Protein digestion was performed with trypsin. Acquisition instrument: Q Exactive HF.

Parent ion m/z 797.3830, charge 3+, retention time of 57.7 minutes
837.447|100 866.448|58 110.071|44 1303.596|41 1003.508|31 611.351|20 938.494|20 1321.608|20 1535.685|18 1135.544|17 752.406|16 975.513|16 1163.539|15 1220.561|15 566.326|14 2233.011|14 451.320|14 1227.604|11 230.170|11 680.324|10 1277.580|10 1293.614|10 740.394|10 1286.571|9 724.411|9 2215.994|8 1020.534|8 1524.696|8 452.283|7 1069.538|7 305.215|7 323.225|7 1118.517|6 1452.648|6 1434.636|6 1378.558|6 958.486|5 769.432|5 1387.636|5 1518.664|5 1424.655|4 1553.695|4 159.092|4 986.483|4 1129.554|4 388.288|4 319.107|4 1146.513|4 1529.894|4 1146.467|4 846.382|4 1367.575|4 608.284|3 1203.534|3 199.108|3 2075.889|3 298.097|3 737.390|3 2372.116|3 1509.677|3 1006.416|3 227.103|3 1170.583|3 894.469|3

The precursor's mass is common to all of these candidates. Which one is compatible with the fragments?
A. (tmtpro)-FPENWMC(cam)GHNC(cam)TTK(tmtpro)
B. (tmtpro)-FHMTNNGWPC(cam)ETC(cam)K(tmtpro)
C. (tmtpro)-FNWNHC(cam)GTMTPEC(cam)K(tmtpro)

Option C, (tmtpro)-FNWNHC(cam)GTMTPEC(cam)K(tmtpro).

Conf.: near certain
Labelled peaks: 451.320: y1 | 611.351: y2 | 740.394: y3 | 837.447: y4 | 938.494: y5 | 1069.538: y6 | 1170.583: y7 | 1227.604: y8 | 1387.636: y9 | 1524.696: y10 | 452.283: b1 | 566.326: b2 | 752.406: b3 | 866.448: b4 | 1003.508: b5 | 1163.539: b6 | 1220.561: b7 | 1321.608: b8 | 1452.648: b9 | 1553.695: b10 | 986.483: b5-NH3 | 1146.513: b6-NH3 | 1203.534: b7-NH3 | 1303.596: b8-H2O | 1434.636: b9-H2O | 1535.685: b10-H2O | 724.411: a3 | 975.513: a5 | 1135.544: a6 | 1293.614: a8 | 1424.655: a9 | 199.108: internal-TP | 227.103: internal-PE | 298.097: internal-HC(cam) | 319.107: internal-C(cam)GT | 110.071: imm. H | 159.092: imm. W | 305.215: whole tag